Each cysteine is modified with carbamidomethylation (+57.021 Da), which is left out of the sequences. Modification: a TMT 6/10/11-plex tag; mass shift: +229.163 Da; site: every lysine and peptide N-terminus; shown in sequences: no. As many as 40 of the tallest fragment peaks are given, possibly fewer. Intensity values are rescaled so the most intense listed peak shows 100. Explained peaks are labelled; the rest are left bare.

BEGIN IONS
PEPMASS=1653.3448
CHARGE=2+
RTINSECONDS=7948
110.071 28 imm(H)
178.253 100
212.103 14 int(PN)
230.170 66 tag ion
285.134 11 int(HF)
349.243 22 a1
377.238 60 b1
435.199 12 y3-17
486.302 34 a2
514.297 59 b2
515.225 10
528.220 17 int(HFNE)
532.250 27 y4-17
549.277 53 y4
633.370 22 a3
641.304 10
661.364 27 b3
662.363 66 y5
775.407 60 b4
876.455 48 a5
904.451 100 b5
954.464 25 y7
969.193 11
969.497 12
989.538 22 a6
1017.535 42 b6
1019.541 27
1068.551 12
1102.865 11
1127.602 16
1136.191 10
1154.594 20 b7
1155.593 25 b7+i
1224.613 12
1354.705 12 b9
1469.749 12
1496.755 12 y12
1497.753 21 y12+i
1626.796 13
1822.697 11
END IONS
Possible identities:
- FHFNEIHSLNVLEGSWVLYELPNYR (0.99)
Modified residues: only the fixed ones
Chemical formula: C153[13C]4H226N37[15N]O41
Mass error: -3.7 ppm
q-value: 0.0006
From protein: Gamma-crystallin D (CRYGD, P08209)
Stretches of unproven order: S8-L9, N10-E13, G14-L18, Y19-E20, P22-R25

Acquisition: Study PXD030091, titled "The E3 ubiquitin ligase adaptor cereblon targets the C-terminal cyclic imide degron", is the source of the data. Species listed for the study: Homo sapiens and Bos taurus. The study maps C-terminal cyclic imide post-translational modifications in proteins and tests whether the E3 ligase adaptor cereblon recognises them as degrons. Proteomes of tissues (red blood cells, bovine lens) and human cell lines were profiled by TMT-labelled quantitative proteomics to see how cereblon regulates these modifications globally. Sample details: material: eye lens; extract: tryptic peptides, high-pH reversed-phase fraction; fraction: 4. The sample was digested using trypsin. The instrument was Orbitrap Fusion Lumos, and the fragmentation method was HCD.